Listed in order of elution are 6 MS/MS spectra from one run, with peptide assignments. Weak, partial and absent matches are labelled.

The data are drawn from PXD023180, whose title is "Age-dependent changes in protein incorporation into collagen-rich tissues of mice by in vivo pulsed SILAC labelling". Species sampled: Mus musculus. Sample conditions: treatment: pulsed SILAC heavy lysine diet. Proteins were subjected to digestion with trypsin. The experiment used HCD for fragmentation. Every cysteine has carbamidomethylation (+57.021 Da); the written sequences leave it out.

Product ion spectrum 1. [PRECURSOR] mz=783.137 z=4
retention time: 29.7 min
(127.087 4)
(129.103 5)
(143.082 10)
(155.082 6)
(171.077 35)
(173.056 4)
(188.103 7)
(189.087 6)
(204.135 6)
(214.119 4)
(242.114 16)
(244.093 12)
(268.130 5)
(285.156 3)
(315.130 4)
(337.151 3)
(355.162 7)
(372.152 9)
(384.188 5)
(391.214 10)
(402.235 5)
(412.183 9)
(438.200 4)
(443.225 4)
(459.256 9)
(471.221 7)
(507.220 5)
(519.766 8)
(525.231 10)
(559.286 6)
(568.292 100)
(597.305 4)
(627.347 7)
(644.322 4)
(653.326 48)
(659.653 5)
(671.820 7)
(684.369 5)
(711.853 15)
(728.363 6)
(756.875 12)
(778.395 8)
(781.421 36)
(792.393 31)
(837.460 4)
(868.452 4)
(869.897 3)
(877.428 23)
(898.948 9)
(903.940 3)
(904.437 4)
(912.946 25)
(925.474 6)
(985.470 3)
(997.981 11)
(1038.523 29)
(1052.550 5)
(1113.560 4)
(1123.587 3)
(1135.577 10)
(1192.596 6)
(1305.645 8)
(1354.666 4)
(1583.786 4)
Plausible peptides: {"DGAAGVKGDRGETGALGAP[+15.9949]GAP[+15.9949]GPP[+15.9949]GSPGPAGPTGK": 0.75}
Fragment ions: y2 at 204.135, y4 at 402.235, y5 at 459.256, y7 at 627.347, y8 at 684.369, y9 at 781.421, y9²⁺ at 391.214, y10 at 868.452, y11 at 925.474, y12 at 1038.523, y12²⁺ at 519.766, y13 at 1135.577, y13²⁺ at 568.292, y14 at 1192.596, y15 at 1305.645, y15²⁺ at 653.326, b2 at 173.056, b3 at 244.093, b4 at 315.130, b5 at 372.152, b6 at 471.221, b15²⁺ at 671.820, b16²⁺ at 728.363, b17²⁺ at 756.875, b18 at 1583.786, b18²⁺ at 792.393, b20²⁺ at 877.428, b21²⁺ at 912.946, b23²⁺ at 997.981, y1-H2O at 129.103, y13-H2O²⁺ at 559.286, y15-H2O²⁺ at 644.322, b21-H2O²⁺ at 903.940, b21-NH3²⁺ at 904.437, a6 at 443.225, internal-GP-CO at 127.087, internal-AA at 143.082, internal-GP at 155.082, internal-P[+15.9949]G at 171.077, internal-GAP[+15.9949] at 242.114, internal-P[+15.9949]GP at 268.130, internal-P[+15.9949]GAP[+15.9949] at 355.162, internal-P[+15.9949]GAP[+15.9949]G at 412.183, internal-P[+15.9949]GPP[+15.9949]G at 438.200, internal-P[+15.9949]GPP[+15.9949]GS at 525.231

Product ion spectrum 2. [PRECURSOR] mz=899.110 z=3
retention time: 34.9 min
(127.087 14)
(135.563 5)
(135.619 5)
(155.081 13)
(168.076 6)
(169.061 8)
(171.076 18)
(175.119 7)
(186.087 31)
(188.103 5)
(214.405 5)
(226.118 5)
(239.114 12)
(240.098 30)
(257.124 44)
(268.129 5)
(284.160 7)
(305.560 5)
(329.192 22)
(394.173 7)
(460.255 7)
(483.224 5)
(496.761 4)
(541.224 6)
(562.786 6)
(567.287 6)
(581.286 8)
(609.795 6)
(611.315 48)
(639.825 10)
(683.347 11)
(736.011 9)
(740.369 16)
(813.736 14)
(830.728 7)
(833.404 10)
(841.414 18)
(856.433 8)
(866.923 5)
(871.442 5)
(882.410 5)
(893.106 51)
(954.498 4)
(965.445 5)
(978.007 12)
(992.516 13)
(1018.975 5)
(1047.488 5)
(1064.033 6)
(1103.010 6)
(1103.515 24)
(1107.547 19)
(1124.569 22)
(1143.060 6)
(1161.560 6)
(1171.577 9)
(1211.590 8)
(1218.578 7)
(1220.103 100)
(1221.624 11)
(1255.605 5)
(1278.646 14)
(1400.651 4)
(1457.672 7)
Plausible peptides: {"QGAPGASGDRGPP[+15.9949]GPVGPP[+15.9949]GLTGPAGEPGR": 0.65}
Fragment ions: y1 at 175.119, y3 at 329.192, y7 at 683.347, y8 at 740.369, y9 at 841.414, y10 at 954.498, y12 at 1124.569, y12²⁺ at 562.786, y13 at 1221.624, y13²⁺ at 611.315, y14 at 1278.646, y14²⁺ at 639.825, y21²⁺ at 978.007, y23²⁺ at 1064.033, y24²⁺ at 1107.547, y25²⁺ at 1143.060, y26²⁺ at 1171.577, y27²⁺ at 1220.103, y27³⁺ at 813.736, y29³⁺ at 856.433, b2 at 186.087, b3 at 257.124, y27-NH3²⁺ at 1211.590, b2-H2O at 168.076, b2-NH3 at 169.061, b3-H2O at 239.114, b3-NH3 at 240.098, b5-NH3 at 394.173, b16-NH3 at 1400.651, b17-NH3 at 1457.672, parent-H2O³⁺ at 893.106, internal-PG-CO at 127.087, internal-PG at 155.081, internal-P[+15.9949]G at 171.076, internal-GAP at 226.118, internal-GPP[+15.9949] at 268.129, internal-P[+15.9949]GL at 284.160

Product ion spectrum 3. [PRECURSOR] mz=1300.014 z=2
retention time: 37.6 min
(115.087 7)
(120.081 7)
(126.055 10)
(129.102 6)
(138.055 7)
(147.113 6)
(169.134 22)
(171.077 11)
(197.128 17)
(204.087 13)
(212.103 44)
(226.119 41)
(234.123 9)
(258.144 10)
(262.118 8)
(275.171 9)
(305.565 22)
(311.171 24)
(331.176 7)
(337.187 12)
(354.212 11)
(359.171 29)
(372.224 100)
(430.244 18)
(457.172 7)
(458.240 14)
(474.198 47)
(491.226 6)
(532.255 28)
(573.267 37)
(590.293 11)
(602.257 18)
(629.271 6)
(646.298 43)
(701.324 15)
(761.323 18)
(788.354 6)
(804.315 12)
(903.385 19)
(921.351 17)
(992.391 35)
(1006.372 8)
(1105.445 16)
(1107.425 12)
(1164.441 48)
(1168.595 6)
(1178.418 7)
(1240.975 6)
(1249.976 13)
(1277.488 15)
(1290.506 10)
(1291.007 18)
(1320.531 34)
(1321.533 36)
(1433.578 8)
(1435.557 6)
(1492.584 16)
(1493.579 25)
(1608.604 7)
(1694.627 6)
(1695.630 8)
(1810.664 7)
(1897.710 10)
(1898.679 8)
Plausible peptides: {"VPNFDQSDSDGDGVGDACDNCPQK as its M+2 isotope": 0.99}
Calculated mass: 2596.0078 Da | Matched intensity: 82% | Backbone bonds with an ion: 20 of 23 | Order not shown by the fragments: V1-P2, S9-D10, G13-V14
Fragment ions: y1 at 147.113, y2 at 275.171, y3 at 372.224, y4 at 532.255, y5 at 646.298, y6 at 761.323, y7 at 921.351, y8 at 992.391, y9 at 1107.425, y10 at 1164.441, y12 at 1320.531, y13 at 1435.557, y14 at 1492.584, y16 at 1694.627, b2 at 197.128, b3 at 311.171, b4 at 458.240, b5 at 573.267, b6 at 701.324, b7 at 788.354, b8 at 903.385, b10 at 1105.445, b12 at 1277.488, b14 at 1433.578, y1-H2O at 129.102, y2-NH3 at 258.144, y3-H2O at 354.212, y5-NH3 at 629.271, a2 at 169.134, a4 at 430.244, parent-NH3²⁺ at 1290.506, internal-PN at 212.103, internal-PQ at 226.119, internal-NF-CO at 234.123, internal-NF at 262.118, internal-PNF at 359.171, internal-PNFD at 474.198, internal-PNFDQ at 602.257, imm. F at 120.081, parent-NH3²⁺ 13C at 1291.007, y12 13C at 1321.533, y14 13C at 1493.579, y16 13C at 1695.630

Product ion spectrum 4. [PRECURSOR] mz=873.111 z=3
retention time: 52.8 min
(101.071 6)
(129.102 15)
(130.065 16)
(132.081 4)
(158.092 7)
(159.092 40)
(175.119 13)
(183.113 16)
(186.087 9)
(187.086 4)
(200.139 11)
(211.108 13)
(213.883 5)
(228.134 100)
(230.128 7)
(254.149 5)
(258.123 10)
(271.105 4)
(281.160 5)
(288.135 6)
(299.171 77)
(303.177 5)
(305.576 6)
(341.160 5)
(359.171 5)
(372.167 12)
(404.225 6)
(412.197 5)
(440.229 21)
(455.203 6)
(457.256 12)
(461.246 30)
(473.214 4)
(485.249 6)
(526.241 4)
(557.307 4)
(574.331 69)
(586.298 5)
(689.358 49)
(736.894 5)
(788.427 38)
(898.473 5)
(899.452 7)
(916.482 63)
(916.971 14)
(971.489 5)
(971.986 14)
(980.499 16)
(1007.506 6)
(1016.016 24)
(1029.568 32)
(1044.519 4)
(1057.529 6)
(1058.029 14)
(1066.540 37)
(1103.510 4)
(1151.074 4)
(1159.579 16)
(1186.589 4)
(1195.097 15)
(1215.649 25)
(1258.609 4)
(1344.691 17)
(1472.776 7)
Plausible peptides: {"INAWTAQSNSAKEWLQVDLGTQR as its M+1 isotope": 0.90}
Calculated mass: 2615.3092 Da | Matched intensity: 87% | Backbone bonds with an ion: 17 of 22 | Order not shown by the fragments: I1-N2, Q7-A11
Fragment ions: y1 at 175.119, y2 at 303.177, y3 at 404.225, y4 at 461.246, y5 at 574.331, y6 at 689.358, y7 at 788.427, y8 at 916.482, y9 at 1029.568, y10 at 1215.649, y11 at 1344.691, y12 at 1472.776, y12²⁺ at 736.894, y17²⁺ at 980.499, y18²⁺ at 1016.016, y19²⁺ at 1066.540, y20²⁺ at 1159.579, y21²⁺ at 1195.097, b2 at 228.134, b3 at 299.171, b4 at 485.249, b5 at 586.298, y1-NH3 at 158.092, y5-NH3 at 557.307, y8-H2O at 898.473, y8-NH3 at 899.452, y17-H2O²⁺ at 971.489, y17-NH3²⁺ at 971.986, y18-NH3²⁺ at 1007.506, y19-H2O²⁺ at 1057.529, y19-NH3²⁺ at 1058.029, y20-NH3²⁺ at 1151.074, y21-NH3²⁺ at 1186.589, b2-NH3 at 211.108, b3-H2O at 281.160, a2 at 200.139, a4 at 457.256, internal-NA at 186.087, internal-AW-CO at 230.128, internal-AW at 258.123, internal-WT at 288.135, internal-AWT-H2O at 341.160, internal-AWT at 359.171, internal-NAW at 372.167, internal-NAWT at 473.214, imm. Q at 101.071, imm. W at 159.092

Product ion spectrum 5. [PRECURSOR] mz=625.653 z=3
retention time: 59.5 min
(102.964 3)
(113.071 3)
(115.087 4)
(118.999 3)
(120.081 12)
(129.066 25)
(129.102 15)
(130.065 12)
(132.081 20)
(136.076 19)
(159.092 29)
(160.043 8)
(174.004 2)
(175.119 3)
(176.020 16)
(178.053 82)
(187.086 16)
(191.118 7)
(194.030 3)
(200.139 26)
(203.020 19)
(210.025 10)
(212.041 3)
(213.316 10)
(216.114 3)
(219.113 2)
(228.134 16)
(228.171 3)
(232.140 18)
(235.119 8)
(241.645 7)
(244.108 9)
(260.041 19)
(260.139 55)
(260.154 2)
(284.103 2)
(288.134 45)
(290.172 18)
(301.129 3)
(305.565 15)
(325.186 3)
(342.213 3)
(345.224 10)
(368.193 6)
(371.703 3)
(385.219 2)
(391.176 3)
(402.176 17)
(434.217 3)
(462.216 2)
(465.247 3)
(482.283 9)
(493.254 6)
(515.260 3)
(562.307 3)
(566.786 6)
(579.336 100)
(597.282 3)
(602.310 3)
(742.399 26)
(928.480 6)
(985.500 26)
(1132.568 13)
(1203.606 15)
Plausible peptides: {"TWN[+0.9840]LRAFGWYPHLGR": 0.65, "TWNLRAFGWYPHLGR as its M+1 isotope": 0.25}
Fragment ions, taking the likeliest candidate: y1 at 175.119, y2 at 232.140, y3 at 345.224, y4 at 482.283, y4²⁺ at 241.645, y5 at 579.336, y5²⁺ at 290.172, y6 at 742.399, y6²⁺ at 371.703, y7 at 928.480, y8 at 985.500, y8²⁺ at 493.254, y9 at 1132.568, y9²⁺ at 566.786, y10 at 1203.606, y10²⁺ at 602.310, b2 at 288.134, y5-NH3 at 562.307, a2 at 260.139, internal-AF-CO at 191.118, internal-GW-CO at 216.114, internal-AF at 219.113, internal-PH at 235.119, internal-GW at 244.108, internal-N[+0.9840]LR at 385.219, internal-FGW at 391.176, internal-AFGW at 462.216, imm. F at 120.081, imm. Y at 136.076, imm. W at 159.092

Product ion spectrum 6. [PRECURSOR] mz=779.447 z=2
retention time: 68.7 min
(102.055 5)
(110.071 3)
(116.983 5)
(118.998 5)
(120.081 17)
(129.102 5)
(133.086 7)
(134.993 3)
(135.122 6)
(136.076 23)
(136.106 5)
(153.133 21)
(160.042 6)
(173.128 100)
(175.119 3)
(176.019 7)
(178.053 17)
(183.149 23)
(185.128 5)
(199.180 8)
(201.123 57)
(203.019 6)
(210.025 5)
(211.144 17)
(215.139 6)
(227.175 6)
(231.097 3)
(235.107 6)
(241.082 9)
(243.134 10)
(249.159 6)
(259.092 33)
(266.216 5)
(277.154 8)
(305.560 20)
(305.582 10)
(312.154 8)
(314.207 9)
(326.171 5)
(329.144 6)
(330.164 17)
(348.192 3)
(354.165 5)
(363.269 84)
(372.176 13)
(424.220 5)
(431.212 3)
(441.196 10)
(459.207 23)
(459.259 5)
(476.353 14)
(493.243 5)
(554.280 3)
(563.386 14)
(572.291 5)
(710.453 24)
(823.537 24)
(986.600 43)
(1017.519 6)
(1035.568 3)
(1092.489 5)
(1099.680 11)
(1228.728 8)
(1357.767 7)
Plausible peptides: {"SLEEIYLFSLPIK[+6.0201]": 0.99}
Calculated mass: 1556.8797 Da | Matched intensity: 81% | Backbone bonds with an ion: 11 of 12 | Order not shown by the fragments: S1-L2
Fragment ions: y1 at 153.133, y2 at 266.216, y3 at 363.269, y4 at 476.353, y5 at 563.386, y6 at 710.453, y7 at 823.537, y8 at 986.600, y9 at 1099.680, y10 at 1228.728, y11 at 1357.767, b2 at 201.123, b3 at 330.164, b4 at 459.207, b5 at 572.291, y1-H2O at 135.122, y1-NH3 at 136.106, b3-H2O at 312.154, b4-H2O at 441.196, b5-H2O at 554.280, a2 at 173.128, a4 at 431.212, internal-LP-CO at 183.149, internal-LP at 211.144, internal-LE-CO at 215.139, internal-EE-CO at 231.097, internal-FS at 235.107, internal-EE-H2O at 241.082, internal-LE at 243.134, internal-IY-CO at 249.159, internal-EE at 259.092, internal-IY at 277.154, internal-LFS at 348.192, internal-LEE-H2O at 354.165, internal-LEE at 372.176, internal-YLF at 424.220, imm. E at 102.055, imm. F at 120.081, imm. Y at 136.076